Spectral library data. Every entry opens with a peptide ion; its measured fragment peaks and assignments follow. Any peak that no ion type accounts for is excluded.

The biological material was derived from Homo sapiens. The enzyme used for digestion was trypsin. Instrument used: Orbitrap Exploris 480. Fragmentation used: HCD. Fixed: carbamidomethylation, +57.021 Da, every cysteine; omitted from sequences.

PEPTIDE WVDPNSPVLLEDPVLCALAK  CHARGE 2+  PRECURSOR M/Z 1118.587
129.102 5 y1-H2O+
147.113 6 y1+
159.092 28 imm W
169.133 9 internal PV-CO
184.109 4 internal PN-CO
185.093 5 internal SP
197.128 11 internal PV
202.083 6 internal NS
212.103 30 internal PN
213.086 6 internal DP
218.150 15 y2+
258.160 34 a2+
266.151 4 internal SPV-H2O
281.124 11 internal PNS-H2O
284.161 5 internal SPV
286.154 10 b2+
299.135 45 internal PNS
310.212 12 internal PVL
327.130 13 internal DPN
331.235 8 y3+
345.159 8 internal LCA
401.181 20 b3+
402.271 13 y4+
414.162 22 internal DPNS
416.197 4 internal CALA
423.298 4 internal PVLL
495.258 13 internal PNSPV
541.285 7 internal PVLCA
552.342 4 internal PVLLE
562.300 25 y5+
608.340 11 internal PNSPVL
612.279 6 b5+
654.363 7 internal PVLCAL
667.366 14 internal PVLLED
675.386 22 y6+
681.297 7 b6-H2O+
682.279 8 b6-NH3+
699.310 20 b6+
769.434 17 y14++
803.950 6 y15-H2O++
871.506 100 y8+
895.437 8 b8+
918.496 23 y17++
967.508 6 y18-NH3++
976.012 4 y18++
986.534 33 y9+
1008.521 7 b9+
1115.573 59 y10+
1121.599 4 b10+
1228.661 61 y11+
1341.743 50 y12+
1365.677 5 b12+
1440.813 11 y13+
1537.866 92 y14+
1624.898 18 y15+
1738.940 6 y16+
1835.995 12 y17+
Match confidence: 0.99